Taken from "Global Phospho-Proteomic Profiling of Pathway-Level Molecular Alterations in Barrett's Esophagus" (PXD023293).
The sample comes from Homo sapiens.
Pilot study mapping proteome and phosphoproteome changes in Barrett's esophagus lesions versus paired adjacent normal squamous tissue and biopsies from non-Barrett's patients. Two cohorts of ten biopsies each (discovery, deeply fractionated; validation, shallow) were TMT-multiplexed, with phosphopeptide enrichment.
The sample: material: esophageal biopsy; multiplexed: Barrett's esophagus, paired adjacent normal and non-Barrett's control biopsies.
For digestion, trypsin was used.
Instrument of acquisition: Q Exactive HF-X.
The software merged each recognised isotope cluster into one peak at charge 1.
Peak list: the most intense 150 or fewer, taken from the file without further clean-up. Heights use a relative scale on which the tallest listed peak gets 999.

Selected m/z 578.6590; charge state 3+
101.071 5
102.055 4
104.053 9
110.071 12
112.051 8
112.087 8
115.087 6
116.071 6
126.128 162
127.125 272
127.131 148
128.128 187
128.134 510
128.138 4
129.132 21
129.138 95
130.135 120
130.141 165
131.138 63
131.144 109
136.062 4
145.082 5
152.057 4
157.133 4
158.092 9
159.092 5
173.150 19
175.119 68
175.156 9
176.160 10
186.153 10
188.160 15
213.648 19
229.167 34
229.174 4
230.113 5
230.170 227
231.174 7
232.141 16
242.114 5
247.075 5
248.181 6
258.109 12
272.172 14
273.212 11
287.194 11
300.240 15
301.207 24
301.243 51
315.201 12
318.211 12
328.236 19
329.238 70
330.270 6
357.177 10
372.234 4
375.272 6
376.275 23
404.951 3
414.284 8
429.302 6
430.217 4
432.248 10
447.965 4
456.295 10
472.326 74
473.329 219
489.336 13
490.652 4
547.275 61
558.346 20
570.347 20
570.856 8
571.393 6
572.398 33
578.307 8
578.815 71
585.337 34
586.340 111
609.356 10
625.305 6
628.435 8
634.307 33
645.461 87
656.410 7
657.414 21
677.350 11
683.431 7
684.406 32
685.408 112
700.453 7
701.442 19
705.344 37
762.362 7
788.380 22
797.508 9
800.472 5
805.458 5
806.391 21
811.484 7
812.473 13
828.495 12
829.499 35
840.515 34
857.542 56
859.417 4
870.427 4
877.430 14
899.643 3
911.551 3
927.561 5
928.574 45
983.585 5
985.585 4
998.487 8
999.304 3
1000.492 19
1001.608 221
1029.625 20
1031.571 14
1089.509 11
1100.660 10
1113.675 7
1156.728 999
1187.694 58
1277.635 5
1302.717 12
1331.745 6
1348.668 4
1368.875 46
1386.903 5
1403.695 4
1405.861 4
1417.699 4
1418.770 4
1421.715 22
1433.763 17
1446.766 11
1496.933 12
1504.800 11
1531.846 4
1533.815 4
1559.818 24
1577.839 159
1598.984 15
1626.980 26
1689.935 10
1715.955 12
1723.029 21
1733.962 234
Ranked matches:
  [TMT6plex]-AMDSATAPDK[TMT6plex]IR (confidence 99%)
Elemental formula: C68[13C]8H130N18[15N]2O23S
Mass error: +0.2 ppm
Backbone bonds with an ion: 10 of 11
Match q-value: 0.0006
Precursor neutral mass: 1732.955 Da
Order not shown by the fragments: P8-D9
Ions assigned: 104.05 -> immonium M, 112.09 -> immonium R-NH3, 126.13 -> reporter, 127.13 -> reporter, 127.13 -> reporter, 128.13 -> reporter, 128.13 -> reporter, 128.14 -> reporter, 129.13 -> reporter, 129.14 -> reporter, 130.14 -> reporter, 130.14 -> reporter, 131.14 -> reporter, 131.14 -> reporter, 158.09 -> y1-NH3, 175.12 -> y1, 230.17 -> intact tag, 231.17 -> intact tag isotope, 273.21 -> a1, 301.21 -> b1, 372.23 -> y4-NH3++, 432.25 -> b2, 547.28 -> b3, 628.44 -> y3-NH3, 634.31 -> b4, 645.46 -> y3, 677.35 -> a5, 705.34 -> b5, 788.38 -> b6-H2O, 806.39 -> b6, 840.52 -> y5-NH3, 857.54 -> y5, 859.42 -> b7-H2O, 877.43 -> b7, 911.55 -> y6-NH3, 928.57 -> y6, 1029.63 -> y7, 1089.51 -> b9, 1100.66 -> y8, 1187.69 -> y9, 1302.72 -> y10, 1418.77 -> a10, 1433.76 -> y11, 1446.77 -> b10, 1733.96 -> parent